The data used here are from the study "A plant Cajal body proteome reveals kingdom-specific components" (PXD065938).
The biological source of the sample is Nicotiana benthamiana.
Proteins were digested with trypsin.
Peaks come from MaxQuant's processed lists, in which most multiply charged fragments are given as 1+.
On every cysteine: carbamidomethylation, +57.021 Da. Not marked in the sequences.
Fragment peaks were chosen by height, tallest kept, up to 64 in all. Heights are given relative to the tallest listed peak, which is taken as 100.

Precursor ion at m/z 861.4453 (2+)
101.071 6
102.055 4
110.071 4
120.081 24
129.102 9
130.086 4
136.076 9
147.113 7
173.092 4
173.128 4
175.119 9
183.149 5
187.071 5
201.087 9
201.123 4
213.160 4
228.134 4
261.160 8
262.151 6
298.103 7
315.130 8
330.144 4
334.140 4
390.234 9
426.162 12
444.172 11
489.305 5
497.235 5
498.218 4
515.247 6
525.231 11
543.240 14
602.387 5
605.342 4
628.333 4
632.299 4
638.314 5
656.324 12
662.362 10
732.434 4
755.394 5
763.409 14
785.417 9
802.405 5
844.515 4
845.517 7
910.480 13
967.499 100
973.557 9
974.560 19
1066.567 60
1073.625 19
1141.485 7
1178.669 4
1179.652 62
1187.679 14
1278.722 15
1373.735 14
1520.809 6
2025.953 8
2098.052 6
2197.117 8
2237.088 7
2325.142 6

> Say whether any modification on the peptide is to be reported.
No reportable modification.

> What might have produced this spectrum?
1. EGEQVLVGFTGPFVSR 0.99

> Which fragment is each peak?
* 967.499 = y9
* 1179.652 = y11
* 1066.567 = y10
* 120.081 = Imm-F
* 1278.722 = y12
* 543.240 = b5
* 763.409 = y7
* 910.480 = y8
* 656.324 = b6
* 426.162 = b4-18
* 444.172 = b4
* 525.231 = b5-18
* 662.362 = y6
* 175.119 = y1
* 315.130 = int(GEQ)
* 298.103 = b3-18
* 101.071 = Imm-Q
* 262.151 = y2
* 515.247 = a5
* 187.071 = b2
* 638.314 = b6-18
* 755.394 = b7
* 102.055 = a1
* 213.160 = int(VL)
* 605.342 = y5
* 628.333 = a6
* 228.134 = int(QV)

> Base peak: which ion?
The signal at m/z 967.499 is annotated y9: the last 9 residues (GFTGPFVSR), charge 1+.